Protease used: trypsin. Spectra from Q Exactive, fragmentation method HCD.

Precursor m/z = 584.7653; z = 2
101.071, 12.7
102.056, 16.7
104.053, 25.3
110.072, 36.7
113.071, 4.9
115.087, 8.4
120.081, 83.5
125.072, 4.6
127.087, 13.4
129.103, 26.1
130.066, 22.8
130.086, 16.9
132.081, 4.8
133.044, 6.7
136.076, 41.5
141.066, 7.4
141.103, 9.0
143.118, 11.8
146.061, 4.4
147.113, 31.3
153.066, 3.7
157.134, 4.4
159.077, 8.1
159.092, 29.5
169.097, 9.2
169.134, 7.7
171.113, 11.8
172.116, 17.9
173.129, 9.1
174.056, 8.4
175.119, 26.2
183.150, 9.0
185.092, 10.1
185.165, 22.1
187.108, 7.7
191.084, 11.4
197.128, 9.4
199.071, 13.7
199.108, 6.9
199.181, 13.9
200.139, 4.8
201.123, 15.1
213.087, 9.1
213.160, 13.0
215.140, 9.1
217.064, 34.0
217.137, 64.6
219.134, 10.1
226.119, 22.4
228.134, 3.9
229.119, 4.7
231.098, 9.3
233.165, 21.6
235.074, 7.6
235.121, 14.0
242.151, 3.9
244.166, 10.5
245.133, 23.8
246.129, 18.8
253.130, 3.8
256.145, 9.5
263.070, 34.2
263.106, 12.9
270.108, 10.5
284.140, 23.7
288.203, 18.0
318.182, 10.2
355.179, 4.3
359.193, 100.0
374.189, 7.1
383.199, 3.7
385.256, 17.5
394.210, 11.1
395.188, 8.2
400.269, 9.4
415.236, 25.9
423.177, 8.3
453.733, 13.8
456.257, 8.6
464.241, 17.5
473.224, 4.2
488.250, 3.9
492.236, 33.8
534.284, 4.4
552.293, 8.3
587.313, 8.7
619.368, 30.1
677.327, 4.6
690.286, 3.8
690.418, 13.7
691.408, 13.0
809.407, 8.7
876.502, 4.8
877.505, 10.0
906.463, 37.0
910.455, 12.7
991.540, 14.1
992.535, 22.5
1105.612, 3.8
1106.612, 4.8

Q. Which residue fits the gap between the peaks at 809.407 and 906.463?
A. The residue matching the gap of 97.056 is proline (P), residue mass 97.053.

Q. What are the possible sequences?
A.
- M(ox)DPAWHPWL: 0.98

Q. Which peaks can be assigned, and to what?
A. {"imm(M)": 104.053, "imm(H)": 110.072, "imm(W)": 159.092, "b_2-64": 199.071, "a_2": 235.074, "b_2": 263.070, "y_2": 318.182, "y_3": 415.236, "y_7^2+": 453.733, "y_4-18": 534.284, "y_4": 552.293, "y_6": 809.407, "y_7": 906.463}

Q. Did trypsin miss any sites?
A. Missed cleavages: none.